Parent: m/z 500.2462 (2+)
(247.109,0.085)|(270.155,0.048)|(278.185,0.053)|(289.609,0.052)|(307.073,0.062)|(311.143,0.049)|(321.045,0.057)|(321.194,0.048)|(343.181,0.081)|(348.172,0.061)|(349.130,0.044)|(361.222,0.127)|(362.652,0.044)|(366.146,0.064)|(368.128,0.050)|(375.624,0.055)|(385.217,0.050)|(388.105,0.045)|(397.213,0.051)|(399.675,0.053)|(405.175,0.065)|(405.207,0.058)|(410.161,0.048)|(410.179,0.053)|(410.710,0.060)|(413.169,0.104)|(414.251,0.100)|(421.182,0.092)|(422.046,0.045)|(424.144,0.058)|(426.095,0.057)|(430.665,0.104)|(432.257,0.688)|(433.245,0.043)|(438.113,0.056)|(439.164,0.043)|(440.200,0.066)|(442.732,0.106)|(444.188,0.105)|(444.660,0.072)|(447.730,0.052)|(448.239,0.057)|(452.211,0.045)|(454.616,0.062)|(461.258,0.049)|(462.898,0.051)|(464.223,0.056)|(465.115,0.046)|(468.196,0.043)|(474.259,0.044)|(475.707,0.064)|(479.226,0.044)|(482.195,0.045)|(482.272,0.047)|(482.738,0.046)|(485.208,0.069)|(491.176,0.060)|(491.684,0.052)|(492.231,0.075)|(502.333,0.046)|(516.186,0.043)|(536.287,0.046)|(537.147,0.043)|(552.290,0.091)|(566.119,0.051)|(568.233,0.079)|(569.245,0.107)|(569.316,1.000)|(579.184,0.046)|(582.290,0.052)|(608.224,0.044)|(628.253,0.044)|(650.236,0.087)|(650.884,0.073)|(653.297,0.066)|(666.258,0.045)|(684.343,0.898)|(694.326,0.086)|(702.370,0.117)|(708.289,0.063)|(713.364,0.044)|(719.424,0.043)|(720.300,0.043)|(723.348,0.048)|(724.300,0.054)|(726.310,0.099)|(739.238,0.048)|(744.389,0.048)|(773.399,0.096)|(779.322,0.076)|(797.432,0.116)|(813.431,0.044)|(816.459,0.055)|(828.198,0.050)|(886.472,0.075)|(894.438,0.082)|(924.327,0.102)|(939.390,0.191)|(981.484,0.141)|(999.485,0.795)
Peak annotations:
y3	361.222
y4	432.257
y5	569.316
y6	684.343
y7	797.432
y8++	442.732
b5	568.233
b7	726.310
y4-H2O	414.251
y5-NH3	552.290
b4-H2O	413.169
b7-H2O	708.289
p	999.485
Plausible peptides:
1. DSLDHASVR	99%
Modifications: none
Chemical formula: C40H66N14O16
Error: -0.3 ppm
Bonds covered: 7 of 8
Termini: one end was not made by the enzyme

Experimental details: Enzyme: trypsin. The instrument in this experiment was timsTOF Pro.